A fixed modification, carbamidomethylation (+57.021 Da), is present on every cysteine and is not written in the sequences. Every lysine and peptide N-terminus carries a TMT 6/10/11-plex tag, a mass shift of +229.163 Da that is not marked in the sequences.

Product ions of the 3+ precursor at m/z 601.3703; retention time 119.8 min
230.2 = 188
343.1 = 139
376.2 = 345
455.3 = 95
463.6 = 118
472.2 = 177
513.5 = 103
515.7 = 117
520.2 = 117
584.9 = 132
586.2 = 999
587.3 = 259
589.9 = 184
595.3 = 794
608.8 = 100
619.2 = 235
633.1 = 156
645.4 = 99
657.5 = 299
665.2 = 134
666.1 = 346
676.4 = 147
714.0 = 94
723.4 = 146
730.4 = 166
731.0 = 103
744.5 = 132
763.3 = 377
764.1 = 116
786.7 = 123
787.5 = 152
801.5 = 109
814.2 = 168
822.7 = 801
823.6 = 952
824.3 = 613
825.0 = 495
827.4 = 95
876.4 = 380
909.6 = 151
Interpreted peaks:
* 586.2 = y3
* 595.3 = prec-H2O^3+
* 876.4 = b5
* 763.3 = b4
* 666.1 = y9^2+
* 376.2 = y1
* 657.5 = b9^2+
* 587.3 = y3 isotope
* 472.2 = b2
* 730.4 = y10^2+
* 343.1 = b1
* 463.6 = y6^2+
* 520.2 = y7^2+
* 608.8 = b8^2+
* 714.0 = b10^2+
Peptide call: LEQYLPSRPLK (likely) / LEQYIPSRPLK (long shot)
The sequence fits with Ile and with Leu.
Observed mass: 1801.089 Da

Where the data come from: The study's record names Homo sapiens and Mus musculus. Proteins were digested with trypsin. The peptide ions were fragmented by CID. Fragments were measured at unit resolution, so match them within 0.5 m/z.